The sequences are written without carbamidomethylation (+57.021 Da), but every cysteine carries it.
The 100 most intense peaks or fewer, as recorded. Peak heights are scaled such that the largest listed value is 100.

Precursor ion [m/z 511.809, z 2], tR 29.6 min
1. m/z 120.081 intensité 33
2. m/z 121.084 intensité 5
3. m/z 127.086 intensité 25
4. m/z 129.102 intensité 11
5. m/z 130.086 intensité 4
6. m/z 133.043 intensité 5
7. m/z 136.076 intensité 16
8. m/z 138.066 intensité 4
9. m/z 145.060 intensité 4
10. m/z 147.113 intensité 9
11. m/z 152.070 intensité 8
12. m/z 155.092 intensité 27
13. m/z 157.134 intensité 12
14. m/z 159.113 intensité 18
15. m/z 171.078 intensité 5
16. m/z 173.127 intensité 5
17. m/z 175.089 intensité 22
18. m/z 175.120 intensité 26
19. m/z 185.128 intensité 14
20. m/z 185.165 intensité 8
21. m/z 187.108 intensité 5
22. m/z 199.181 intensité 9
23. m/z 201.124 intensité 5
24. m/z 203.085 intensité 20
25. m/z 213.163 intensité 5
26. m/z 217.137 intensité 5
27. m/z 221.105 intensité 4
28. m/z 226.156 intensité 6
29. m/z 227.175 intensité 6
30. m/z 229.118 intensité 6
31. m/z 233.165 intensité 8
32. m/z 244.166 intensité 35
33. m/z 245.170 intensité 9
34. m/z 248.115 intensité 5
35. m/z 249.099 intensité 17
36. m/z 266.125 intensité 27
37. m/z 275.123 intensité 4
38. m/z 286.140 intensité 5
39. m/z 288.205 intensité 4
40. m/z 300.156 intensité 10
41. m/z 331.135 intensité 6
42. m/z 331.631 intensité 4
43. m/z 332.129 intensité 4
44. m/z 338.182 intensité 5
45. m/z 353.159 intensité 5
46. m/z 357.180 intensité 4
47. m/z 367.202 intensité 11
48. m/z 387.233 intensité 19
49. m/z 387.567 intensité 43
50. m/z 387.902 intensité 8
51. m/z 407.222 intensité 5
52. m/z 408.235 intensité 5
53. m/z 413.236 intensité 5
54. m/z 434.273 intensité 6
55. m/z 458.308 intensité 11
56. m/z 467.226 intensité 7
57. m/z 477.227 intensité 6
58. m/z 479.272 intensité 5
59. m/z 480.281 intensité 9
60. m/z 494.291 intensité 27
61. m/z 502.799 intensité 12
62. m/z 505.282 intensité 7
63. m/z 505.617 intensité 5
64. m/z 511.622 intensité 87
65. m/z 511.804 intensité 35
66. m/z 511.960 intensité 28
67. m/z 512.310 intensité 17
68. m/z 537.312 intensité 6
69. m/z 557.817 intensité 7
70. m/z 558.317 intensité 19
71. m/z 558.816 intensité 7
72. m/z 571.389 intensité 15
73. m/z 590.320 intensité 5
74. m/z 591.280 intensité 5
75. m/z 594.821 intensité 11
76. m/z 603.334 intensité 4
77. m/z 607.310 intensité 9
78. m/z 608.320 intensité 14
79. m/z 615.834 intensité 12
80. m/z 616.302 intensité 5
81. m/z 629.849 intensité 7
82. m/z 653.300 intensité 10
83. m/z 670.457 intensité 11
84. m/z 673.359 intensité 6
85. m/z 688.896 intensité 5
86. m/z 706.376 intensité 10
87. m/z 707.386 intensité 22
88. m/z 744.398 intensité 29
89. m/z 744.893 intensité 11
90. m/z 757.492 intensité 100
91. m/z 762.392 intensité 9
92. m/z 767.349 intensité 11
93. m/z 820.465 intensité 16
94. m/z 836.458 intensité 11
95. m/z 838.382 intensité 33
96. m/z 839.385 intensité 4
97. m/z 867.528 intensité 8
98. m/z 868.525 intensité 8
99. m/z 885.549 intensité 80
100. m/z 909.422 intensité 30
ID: HQSVIGLLR
Estimated probability: 99%
Calculated monoisotopic mass: 1021.6033 Da
Share of listed intensity explained: 24%
Backbone bonds with an ion: 7 of 8
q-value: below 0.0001
Protein's organism: Mus musculus
Neutral mass: 1021.603 Da
Stretches of unproven order: G6-L7
Matched peaks:
| m/z | ion |
|---|---|
| 757.492 | y7 |
| 885.549 | y8 |
| 266.125 | b2 |
| 175.120 | y1 |
| 249.099 | b2-NH3 |
| 571.389 | y5 |
| 502.799 | precursor-H2O^2 |
| 670.457 | y6 |
| 458.308 | y4 |
| 867.528 | y8-H2O |
| 868.525 | y8-H2O M+1 |
| 434.273 | y8-H2O^2 |
| 248.115 | b2-H2O |
| 353.159 | b3 |
| 288.205 | y2 |

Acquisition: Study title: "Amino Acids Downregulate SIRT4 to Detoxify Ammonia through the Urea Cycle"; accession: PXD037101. The sample comes from Mus musculus. Experimental condition: material: liver; extract: carbamyl-lysine peptide immunoenrichment. Protease: trypsin. Recorded with HCD fragmentation (instrument: Orbitrap Fusion Lumos).